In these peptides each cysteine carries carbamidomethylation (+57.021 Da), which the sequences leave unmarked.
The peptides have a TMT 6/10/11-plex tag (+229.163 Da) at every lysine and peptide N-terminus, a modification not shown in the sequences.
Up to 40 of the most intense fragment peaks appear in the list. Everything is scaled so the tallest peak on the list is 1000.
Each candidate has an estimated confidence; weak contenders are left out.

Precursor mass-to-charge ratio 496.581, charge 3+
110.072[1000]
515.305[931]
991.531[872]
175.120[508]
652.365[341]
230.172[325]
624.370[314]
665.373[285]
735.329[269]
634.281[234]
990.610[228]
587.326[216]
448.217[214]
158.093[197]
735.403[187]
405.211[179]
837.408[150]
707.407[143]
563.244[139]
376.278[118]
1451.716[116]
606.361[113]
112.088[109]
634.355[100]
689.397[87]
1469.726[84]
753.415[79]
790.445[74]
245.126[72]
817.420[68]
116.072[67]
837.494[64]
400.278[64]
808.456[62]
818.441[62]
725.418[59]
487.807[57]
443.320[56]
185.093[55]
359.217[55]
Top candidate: LGDHTTADDASR, very high, 99%
PTMs: only the fixed ones | Calculated mass: 1486.7215 Da | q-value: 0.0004 | Organism: Cupriavidus necator | Order not shown by the fragments: L1-G2, D9-S11
Marked peaks:
175.120 → y1 +R
448.217 → y4 +DAS
563.244 → y5 +D
634.281 → y6 +A
735.329 → y7 +T
400.278 → b2 +LG
515.305 → b3 +D
652.365 → b4 +H
753.415 → b5 +T
158.093 → y1-NH3
245.126 → y2-NH3
634.355 → b4-H2O
735.403 → b5-H2O
624.370 → a4
725.418 → a5
110.072 → H immonium
112.088 → R-NH3 immonium
230.172 → whole tag

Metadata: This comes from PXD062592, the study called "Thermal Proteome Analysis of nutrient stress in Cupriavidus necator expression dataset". Taxon: Cupriavidus necator H16. Recorded for this sample: strain: H16; material: cells. Protein cleavage by trypsin. Recorded on Q Exactive. These are deconvoluted peaks, so an ion of higher charge, the precursor included, can appear at its 1+ m/z.